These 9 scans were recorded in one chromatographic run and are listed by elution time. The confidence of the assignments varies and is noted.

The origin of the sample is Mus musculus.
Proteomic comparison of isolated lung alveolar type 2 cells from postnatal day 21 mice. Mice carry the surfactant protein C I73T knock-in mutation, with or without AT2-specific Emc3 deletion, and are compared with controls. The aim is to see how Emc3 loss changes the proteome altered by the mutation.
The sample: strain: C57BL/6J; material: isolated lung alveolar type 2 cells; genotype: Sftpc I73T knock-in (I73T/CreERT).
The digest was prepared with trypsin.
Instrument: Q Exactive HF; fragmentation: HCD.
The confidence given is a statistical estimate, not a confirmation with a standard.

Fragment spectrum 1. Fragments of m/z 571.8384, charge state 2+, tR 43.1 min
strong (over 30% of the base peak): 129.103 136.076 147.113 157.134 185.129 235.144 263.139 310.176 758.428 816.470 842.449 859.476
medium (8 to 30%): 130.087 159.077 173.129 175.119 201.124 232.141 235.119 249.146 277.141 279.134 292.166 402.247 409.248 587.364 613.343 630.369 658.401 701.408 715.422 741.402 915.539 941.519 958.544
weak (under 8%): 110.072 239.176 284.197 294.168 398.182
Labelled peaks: {"175.12": "y1 +R", "232.14": "y2 +G", "402.25": "y4 +GI", "630.37": "y6 +GK[Carbamyl]", "701.41": "y7 +A", "758.43": "y8 +G", "859.48": "y9 +T", "958.54": "y10 +V", "185.13": "b2 +AL", "284.20": "b3 +V", "613.34": "y6-NH3", "741.40": "y8-NH3", "842.45": "y9-NH3", "941.52": "y10-NH3", "157.13": "a2"}
Best match: ALVTGAGK[Carbamyl]GIGR, probability 90%

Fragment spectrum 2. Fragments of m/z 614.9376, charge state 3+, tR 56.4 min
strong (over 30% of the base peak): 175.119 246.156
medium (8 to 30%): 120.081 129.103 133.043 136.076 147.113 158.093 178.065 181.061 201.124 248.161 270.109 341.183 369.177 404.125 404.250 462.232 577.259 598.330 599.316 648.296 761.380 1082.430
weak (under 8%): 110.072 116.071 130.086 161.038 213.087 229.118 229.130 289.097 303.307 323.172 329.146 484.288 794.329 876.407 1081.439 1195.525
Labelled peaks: {"175.12": "y1 +R", "246.16": "y2 +A", "462.23": "y4 +TD", "577.26": "y5 +D", "648.30": "y6 +A", "761.38": "y7 +L", "876.41": "y8 +D", "289.10": "b2 +C[Carbamidomethyl]Q", "1082.43": "b9", "158.09": "y1-NH3", "229.13": "y2-NH3", "133.04": "a1", "201.12": "LS internal", "229.12": "DL internal"}
Best match: C[Carbamidomethyl]QDLSVNQDLADTDAR with a sodium ion in place of a proton (+21.982 Da) (unlocalised), probability 90%
Protein match: Annexin A1 (Anxa1, P10107)

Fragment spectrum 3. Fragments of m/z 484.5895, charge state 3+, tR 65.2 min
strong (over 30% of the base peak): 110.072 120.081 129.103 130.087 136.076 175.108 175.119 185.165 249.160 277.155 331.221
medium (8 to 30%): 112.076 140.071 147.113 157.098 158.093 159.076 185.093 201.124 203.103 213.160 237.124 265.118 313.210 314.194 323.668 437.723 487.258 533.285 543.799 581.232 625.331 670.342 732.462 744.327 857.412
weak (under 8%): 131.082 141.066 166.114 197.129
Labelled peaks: {"175.12": "y1 +R", "744.33": "b7", "857.41": "b8 +I", "158.09": "y1-NH3", "136.08": "Y immonium"}
Best match: NPPQGSYIYQKR as its M+1 isotope, probability 30%

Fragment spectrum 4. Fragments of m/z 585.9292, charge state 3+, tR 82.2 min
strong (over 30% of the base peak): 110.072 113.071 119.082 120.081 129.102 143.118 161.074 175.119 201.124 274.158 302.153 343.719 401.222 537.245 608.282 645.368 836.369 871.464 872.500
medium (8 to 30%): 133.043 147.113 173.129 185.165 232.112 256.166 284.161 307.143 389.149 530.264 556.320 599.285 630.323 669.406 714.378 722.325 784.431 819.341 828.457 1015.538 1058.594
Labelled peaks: {"175.12": "y1 +R", "537.25": "y4 +TC[Carbamidomethyl]T", "608.28": "y5 +A", "722.33": "y6 +N", "836.37": "y7 +N", "302.15": "b2 +[Carbamidomethyl]-MI", "401.22": "b3 +V", "530.26": "b4 +E", "819.34": "y7-NH3", "161.07": "a1", "274.16": "a2", "389.15": "VEC[Carbamidomethyl] internal", "133.04": "C(cam) immonium"}
Best match: [Carbamidomethyl]-MIVEC[Carbamidomethyl]VMNNATC[Carbamidomethyl]TR, probability 70%

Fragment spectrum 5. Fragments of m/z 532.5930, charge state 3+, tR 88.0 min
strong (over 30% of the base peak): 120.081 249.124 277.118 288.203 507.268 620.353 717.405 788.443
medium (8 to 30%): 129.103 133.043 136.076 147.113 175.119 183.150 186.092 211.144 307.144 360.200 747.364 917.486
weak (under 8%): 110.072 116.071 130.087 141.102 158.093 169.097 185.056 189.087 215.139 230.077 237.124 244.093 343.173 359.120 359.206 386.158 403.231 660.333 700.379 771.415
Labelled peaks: {"175.12": "y1 +R", "288.20": "y2 +L", "403.23": "y3 +D", "660.33": "y5 +EQ", "747.36": "y6 +S", "230.08": "b2 +NN[Deamidated]", "359.12": "b3 +E", "158.09": "y1-NH3", "136.08": "Y immonium"}
Best match: NN[Deamidated]EITYLSEQDLR, probability 70%; or N[Deamidated]NEITYLSEQDLR, probability 30%
Positional isomers that this scan does not fully resolve.
Protein match: Chitinase-like protein 4 (Chil4, Q91Z98)

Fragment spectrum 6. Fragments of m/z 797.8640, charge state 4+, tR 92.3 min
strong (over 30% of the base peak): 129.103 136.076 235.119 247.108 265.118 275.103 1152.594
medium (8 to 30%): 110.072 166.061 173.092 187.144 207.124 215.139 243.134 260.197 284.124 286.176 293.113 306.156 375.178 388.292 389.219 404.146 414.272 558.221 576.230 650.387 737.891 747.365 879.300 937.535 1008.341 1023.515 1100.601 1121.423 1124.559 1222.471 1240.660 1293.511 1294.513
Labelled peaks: none made
Best match: no reliable match

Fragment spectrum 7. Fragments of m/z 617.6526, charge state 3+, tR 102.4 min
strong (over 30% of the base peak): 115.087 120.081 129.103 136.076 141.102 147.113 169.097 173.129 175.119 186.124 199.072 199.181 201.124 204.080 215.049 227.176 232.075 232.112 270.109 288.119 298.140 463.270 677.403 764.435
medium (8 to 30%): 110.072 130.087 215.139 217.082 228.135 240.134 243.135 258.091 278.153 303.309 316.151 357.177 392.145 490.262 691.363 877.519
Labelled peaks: {"147.11": "y1 +K", "278.15": "y2 +M", "463.27": "y3 +K[Carbamidomethyl]", "677.40": "y5 +TL", "764.44": "y6 +S", "877.52": "y7 +L", "232.08": "b2 +AC[Carbamidomethyl]", "129.10": "y1-H2O", "130.09": "y1-NH3", "204.08": "a2", "270.11": "DTA-H2O internal", "288.12": "DTA internal", "298.14": "VDT-H2O internal", "316.15": "VDT internal", "357.18": "LEN internal"}
Best match: AC[Carbamidomethyl]VDTALENLSTLK[Carbamidomethyl]MK, probability 40%

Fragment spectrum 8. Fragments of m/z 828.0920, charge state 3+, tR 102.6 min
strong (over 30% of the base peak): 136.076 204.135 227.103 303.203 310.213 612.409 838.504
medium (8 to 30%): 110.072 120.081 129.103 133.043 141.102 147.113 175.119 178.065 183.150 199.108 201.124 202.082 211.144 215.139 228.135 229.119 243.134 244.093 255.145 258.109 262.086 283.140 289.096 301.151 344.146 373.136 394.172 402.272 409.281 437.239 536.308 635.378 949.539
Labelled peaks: none made
Best match: none found

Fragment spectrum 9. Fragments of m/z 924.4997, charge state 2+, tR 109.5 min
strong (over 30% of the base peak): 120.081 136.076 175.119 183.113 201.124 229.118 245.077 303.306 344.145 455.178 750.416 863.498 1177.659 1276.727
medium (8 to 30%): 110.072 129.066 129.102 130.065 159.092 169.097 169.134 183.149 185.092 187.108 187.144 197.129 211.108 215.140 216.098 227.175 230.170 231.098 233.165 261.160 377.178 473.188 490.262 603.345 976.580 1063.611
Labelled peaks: {"175.12": "y1 +R", "377.18": "y3 +SD", "490.26": "y4 +L", "603.35": "y5 +L", "750.42": "y6 +F", "863.50": "y7 +L", "976.58": "y8 +I", "1063.61": "y9 +S", "1177.66": "y10 +N", "1276.73": "y11 +V", "229.12": "b2 +EV", "473.19": "b4 +ED", "211.11": "b2-H2O", "455.18": "b4-H2O", "201.12": "a2", "227.18": "IL internal", "233.17": "LF-CO internal", "245.08": "ED internal", "261.16": "LF internal", "344.15": "VED internal", "120.08": "F immonium"}
Best match: EVEDVVNSILFLLSDR, probability 90%
Protein match: Carbonyl reductase [NADPH] 2 (Cbr2, P08074)